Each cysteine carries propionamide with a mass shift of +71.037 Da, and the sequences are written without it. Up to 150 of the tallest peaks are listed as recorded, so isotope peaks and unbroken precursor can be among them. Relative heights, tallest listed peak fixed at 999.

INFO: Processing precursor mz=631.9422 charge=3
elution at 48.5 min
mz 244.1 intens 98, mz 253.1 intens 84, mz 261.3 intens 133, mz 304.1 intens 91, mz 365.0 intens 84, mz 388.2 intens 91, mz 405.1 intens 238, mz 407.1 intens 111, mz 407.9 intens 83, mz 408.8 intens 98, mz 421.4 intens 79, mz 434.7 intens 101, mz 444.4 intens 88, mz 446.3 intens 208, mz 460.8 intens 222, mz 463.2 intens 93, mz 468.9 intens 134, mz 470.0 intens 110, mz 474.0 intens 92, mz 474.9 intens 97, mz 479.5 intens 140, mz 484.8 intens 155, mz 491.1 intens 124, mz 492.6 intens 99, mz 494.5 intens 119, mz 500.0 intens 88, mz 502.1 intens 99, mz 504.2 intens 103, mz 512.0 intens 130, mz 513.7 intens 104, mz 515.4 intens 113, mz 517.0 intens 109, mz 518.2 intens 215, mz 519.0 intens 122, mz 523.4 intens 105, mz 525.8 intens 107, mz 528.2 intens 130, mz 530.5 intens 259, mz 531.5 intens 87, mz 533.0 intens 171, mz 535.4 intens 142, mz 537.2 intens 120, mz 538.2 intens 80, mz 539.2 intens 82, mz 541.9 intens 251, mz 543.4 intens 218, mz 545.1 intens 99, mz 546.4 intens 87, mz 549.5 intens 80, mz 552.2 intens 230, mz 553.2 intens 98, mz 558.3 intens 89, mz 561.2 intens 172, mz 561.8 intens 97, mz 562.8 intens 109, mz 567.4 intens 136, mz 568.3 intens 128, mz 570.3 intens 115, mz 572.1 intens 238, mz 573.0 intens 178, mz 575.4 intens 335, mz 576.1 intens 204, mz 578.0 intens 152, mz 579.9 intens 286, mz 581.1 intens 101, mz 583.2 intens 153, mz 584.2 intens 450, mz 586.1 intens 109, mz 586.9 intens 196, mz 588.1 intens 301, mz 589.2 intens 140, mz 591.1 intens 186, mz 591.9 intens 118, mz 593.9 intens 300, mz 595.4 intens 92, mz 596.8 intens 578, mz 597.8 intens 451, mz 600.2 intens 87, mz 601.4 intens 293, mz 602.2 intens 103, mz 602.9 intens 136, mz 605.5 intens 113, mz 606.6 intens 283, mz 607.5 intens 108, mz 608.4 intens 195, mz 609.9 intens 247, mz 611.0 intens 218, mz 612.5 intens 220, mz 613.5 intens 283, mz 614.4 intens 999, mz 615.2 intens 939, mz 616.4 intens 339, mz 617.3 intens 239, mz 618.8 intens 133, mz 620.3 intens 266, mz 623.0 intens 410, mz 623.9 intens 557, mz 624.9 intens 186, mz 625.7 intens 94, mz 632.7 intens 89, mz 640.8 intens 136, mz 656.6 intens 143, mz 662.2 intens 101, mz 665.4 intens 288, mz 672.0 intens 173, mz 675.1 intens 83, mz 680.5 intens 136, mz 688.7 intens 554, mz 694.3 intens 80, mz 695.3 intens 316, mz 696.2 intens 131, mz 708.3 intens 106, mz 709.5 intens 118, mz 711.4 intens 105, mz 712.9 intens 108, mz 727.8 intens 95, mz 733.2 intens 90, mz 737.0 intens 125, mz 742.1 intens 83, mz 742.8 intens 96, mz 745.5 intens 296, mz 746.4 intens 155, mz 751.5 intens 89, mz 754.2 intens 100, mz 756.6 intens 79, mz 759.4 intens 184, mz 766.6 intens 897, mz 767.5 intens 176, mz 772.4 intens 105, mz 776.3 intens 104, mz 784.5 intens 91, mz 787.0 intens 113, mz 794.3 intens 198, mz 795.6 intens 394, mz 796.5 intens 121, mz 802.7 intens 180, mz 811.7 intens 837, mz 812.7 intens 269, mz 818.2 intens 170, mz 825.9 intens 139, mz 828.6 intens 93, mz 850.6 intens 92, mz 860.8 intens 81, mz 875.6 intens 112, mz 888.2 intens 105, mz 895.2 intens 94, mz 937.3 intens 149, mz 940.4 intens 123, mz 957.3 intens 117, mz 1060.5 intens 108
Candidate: SGQDMRDFYEM[+15.9949]LTER (confidence 99%)
Modifications: oxidation on M11; Elemental formula: C78H120N22O29S2; Calculated mass: 1892.8033 Da; Error: +0.8 ppm; Intensity explained: 11%; Bond coverage: 8 of 14; Precursor neutral mass: 1892.805 Da; Residues whose order the peaks leave open: S1-G2, D4-F8, E14-R15
Fragment matches:
304.1  y2
405.1  y3
518.2  y4
584.2  y13^3+
665.4  y5
688.7  y10^2+ or b11^2+
794.3  y6
811.7  y12^2+
957.3  y7

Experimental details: The specimen is from Mus musculus. Sample conditions: strain: male embryonic stem cells, Xist-TetOP; material: differentiating embryonic stem cells; treatment: doxycycline (Xist induction); dose: 1.5 µg/ml; time: day 3 of differentiation; medium: LIF withdrawal differentiation medium (DMEM, 10% FBS); extract: Xist ChIRP pull-down, SDS-PAGE separated. Digestion: trypsin. Acquisition was done on LTQ Orbitrap Velos. The fragment scans are low resolution (about ±0.5 m/z).